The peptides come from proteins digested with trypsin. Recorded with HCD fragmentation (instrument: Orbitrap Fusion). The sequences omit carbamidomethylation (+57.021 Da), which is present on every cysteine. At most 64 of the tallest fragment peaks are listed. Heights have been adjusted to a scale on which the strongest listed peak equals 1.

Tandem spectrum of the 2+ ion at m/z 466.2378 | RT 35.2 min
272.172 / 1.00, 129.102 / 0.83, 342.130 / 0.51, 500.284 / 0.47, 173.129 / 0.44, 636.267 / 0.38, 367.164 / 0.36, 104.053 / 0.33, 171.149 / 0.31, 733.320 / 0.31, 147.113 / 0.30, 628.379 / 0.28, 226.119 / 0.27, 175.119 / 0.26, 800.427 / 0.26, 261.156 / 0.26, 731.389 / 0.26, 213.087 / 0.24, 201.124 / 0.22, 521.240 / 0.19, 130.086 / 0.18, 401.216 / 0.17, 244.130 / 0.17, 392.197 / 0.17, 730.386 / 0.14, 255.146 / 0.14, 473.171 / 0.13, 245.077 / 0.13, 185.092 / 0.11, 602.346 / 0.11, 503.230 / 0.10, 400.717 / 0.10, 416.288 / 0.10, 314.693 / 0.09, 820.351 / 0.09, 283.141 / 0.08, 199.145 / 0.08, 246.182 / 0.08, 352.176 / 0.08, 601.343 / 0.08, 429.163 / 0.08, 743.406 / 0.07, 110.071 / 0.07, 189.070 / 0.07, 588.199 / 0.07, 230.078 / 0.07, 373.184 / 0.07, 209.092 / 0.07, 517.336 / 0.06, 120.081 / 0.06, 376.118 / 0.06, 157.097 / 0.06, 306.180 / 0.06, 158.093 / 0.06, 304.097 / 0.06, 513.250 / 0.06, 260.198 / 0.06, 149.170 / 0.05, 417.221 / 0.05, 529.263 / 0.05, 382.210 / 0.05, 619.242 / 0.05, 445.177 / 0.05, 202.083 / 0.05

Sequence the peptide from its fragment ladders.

Given a precursor m/z of 466.2378 and a charge of 2+, the neutral mass equals 930.461 Da.

y series from the C-terminal end, starting value H2O + H+ (19.018):
y1 175.119: +156.101 = R
y2 272.172: +97.053 = P
y3 401.216: +129.044 = E
y4 500.284: +99.068 = V
y5 628.379: +128.095 = K
y6 743.406: +115.027 = D
y7 800.427: +57.021 = G
What is left from the last y ion to MH+: 131.04 = M

b fragments, read from the N-terminus, starting with one proton (1.007):
b2 189.070: +188.063 = a gap that may be G + M, or S + T (this step gives no order)
b3 304.097: +115.027 = D

Match = MGDKVEPR, mass (calc.) = 930.459 Da.

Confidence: confident
Identified fragments:
y2 272.172
y4 500.284
Imm-M 104.053
y5 628.379
y1 175.119
y7 800.427
y3 401.216
y2-NH3 255.146
y7++ 400.717
y5++ 314.693
y6 743.406
b2 189.070
y5-NH3++ 306.180
y1-NH3 158.093
b3 304.097
b5-H2O 513.250